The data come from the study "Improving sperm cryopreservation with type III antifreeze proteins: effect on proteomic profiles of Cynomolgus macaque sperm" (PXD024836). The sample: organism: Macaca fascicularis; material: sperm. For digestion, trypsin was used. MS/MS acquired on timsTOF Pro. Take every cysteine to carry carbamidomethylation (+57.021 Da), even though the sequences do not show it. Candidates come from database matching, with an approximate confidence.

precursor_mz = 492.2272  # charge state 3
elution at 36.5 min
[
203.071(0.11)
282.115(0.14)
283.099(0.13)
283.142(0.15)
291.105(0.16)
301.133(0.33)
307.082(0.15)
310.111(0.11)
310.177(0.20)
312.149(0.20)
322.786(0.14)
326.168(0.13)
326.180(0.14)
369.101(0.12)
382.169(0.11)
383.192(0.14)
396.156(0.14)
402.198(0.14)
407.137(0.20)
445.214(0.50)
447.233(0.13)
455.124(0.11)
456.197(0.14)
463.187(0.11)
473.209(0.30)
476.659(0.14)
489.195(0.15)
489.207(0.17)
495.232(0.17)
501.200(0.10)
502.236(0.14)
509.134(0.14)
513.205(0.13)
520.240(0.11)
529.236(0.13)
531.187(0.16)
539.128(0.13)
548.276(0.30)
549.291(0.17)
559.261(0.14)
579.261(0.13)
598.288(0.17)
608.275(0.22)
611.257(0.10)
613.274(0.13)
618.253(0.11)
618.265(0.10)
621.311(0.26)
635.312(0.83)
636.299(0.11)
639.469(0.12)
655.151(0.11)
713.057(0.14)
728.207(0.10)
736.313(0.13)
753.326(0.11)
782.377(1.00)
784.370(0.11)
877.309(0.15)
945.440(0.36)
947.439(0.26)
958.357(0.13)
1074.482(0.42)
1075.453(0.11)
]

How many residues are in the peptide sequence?
Number of residues: 12.

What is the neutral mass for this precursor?
M = (m/z − 1.00728) × 3 = 1473.660 Da.

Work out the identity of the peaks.
y6 = 782.377 | y5 = 635.312 | y8 = 1074.482 | y7 = 945.440 | y4 = 548.276 | internal FSTH = 473.209 | y2 = 310.177 | internal STHY = 489.207 | b4-H2O = 383.192 | y3 = 447.233 | y9-H2O(2+) = 579.261 | y8-NH3(2+) = 529.236 | y10-NH3(2+) = 636.299

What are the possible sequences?
ADLTEYFSTHYK (high, 99%)